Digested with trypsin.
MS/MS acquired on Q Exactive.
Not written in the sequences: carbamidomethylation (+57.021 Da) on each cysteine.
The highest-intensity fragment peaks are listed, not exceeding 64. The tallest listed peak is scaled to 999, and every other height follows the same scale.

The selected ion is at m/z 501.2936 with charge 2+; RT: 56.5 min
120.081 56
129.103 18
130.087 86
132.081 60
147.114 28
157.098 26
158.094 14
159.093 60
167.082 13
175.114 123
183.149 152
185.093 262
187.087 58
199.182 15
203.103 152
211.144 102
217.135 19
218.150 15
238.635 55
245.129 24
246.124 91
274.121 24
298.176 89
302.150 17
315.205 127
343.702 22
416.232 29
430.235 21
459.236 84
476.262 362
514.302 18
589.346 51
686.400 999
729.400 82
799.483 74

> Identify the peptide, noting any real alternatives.
  TTIPLPFGR (high)

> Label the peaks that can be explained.
F immonium = 120.08, y1-NH3 = 158.09, int IP-CO = 183.15, b2-H2O = 185.09, b2 = 203.10, int IP = 211.14, int PF-CO = 217.14, y4++ = 238.64, int PF = 245.13, b3-H2O = 298.18, int PFG = 302.15, y6++ = 343.70, y4-NH3 = 459.24, y4 = 476.26, y5 = 589.35, y6 = 686.40, y7 = 799.48

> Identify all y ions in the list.
y4, y5, y6 and y7.

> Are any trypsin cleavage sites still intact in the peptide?
No missed cleavages.